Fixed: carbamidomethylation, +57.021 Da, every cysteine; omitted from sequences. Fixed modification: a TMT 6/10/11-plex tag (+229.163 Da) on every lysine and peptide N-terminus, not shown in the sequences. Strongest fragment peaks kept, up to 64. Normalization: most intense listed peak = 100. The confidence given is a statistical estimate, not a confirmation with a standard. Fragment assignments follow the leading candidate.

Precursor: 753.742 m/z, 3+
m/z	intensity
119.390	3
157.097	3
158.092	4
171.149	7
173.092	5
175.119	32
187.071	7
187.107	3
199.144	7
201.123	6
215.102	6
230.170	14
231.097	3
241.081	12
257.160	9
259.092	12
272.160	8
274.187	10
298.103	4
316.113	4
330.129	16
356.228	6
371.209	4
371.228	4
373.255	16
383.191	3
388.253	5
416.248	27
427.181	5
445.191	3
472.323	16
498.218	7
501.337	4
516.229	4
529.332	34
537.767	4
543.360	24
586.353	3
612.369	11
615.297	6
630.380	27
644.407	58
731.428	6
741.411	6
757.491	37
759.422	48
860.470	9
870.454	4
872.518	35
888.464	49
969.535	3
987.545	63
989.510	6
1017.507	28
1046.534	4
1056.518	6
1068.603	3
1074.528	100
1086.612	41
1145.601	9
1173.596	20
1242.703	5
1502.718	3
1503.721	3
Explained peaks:
y1 +R 175.119
y2 +V 274.187
y3 +V 373.255
y4 +V 472.323
y5 +A 543.360
y6 +T 644.407
y7 +I 757.491
y8 +D 872.518
y9 +D 987.545
y10 +V 1086.612
y12 +GV 1242.703
b1 +W 416.248
b2 +L 529.332
b3 +T 630.380
b4 +E 759.422
b5 +E 888.464
b6 +E 1017.507
b7 +G 1074.528
b8 +V 1173.596
b11 +VDD 1502.718
y1-NH3 158.092
y2-NH3 257.160
y3-NH3 356.228
y9-H2O 969.535
y10-H2O 1068.603
b3-H2O 612.369
b4-H2O 741.411
b5-H2O 870.454
b7-H2O 1056.518
a1 388.253
a2 501.337
a4 731.428
a5 860.470
a6 989.510
a7 1046.534
a8 1145.601
GV internal 157.097
VV-CO internal 171.149
TA internal 173.092
EG internal 187.071
VD-CO internal 187.107
VV internal 199.144
VD internal 215.102
TE internal 231.097
EE-H2O internal 241.081
EE internal 259.092
TAV internal 272.160
EEG-H2O internal 298.103
EEG internal 316.113
VDD internal 330.129
TAVV internal 371.228
DDIT internal 445.191
tag ion 230.170
b11 isotope 1503.721
Hits:
1. WLTEEEGVVDDITAVVVR, 0.99
Modifications: only the fixed ones; Formula: C98[13C]4H164N23[15N]O33; Bonds covered: 17 of 17; Precursor neutral mass: 2258.204 Da

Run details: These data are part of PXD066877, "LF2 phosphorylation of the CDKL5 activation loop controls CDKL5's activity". Sample from Chlamydomonas reinhardtii. Digestion enzyme: trypsin. For these spectra the fragmentation method was HCD.